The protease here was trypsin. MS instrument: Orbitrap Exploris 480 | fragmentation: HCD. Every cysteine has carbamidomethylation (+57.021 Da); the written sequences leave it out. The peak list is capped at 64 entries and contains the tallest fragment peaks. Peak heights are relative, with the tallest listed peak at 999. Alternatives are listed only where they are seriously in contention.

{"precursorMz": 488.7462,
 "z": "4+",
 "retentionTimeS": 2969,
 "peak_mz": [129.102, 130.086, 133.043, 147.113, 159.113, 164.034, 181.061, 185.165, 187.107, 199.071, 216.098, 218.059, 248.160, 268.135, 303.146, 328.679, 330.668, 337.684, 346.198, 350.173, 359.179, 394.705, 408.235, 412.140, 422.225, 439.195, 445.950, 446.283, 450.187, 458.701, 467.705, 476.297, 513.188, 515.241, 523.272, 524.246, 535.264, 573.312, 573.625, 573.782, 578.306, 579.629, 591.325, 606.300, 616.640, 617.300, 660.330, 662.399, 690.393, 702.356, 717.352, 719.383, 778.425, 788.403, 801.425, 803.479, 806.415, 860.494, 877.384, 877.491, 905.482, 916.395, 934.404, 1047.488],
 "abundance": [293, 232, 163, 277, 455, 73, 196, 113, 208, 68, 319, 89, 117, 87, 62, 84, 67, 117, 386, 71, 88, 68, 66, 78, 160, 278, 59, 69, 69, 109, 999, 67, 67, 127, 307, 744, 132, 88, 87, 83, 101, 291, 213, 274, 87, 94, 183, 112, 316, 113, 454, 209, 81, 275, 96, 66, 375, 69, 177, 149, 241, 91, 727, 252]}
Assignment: SQYRALSVLGCGHTSSTK
How sure: near certain
Mods: only the fixed ones
Formula: C81H134N26O28S
Monoisotopic mass: 1950.9582 Da
Error: -1.3 ppm
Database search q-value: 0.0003
Peptide ends: one end was not made by the enzyme
Interpreted peaks: 467.705 (y9(2+)), 524.246 (y10(2+)), 934.404 (y9), 159.113 (int(SV-CO)), 717.352 (y7), 806.415 (b7), 216.098 (b2), 523.272 (y5), 129.102 (y1-H2O), 579.629 (y16(3+)), 439.195 (y8(2+)), 147.113 (y1), 788.403 (b7-H2O), 606.300 (b5), 1047.488 (y10), 905.482 (b8), 130.086 (y1-NH3), 719.383 (b6), 187.107 (int(SV)), 660.330 (y6), 877.384 (y8), 133.043 (imm. C(cam)), 422.225 (y4), 877.491 (a8), 535.264 (b4), 515.241 (y10-H2O(2+)), 248.160 (y2), 702.356 (b6-NH3), 458.701 (y9-H2O(2+)), 578.306 (a5), 617.300 (y12(2+)), 916.395 (y9-H2O), 218.059 (int(GC)), 359.179 (y7(2+)), 268.135 (b4(2+)), 573.782 (y11(2+)), 778.425 (a7), 412.140 (int(GCGH)), 350.173 (y7-H2O(2+)), 394.705 (b7-H2O(2+)), 199.071 (b2-NH3), 330.668 (y6(2+))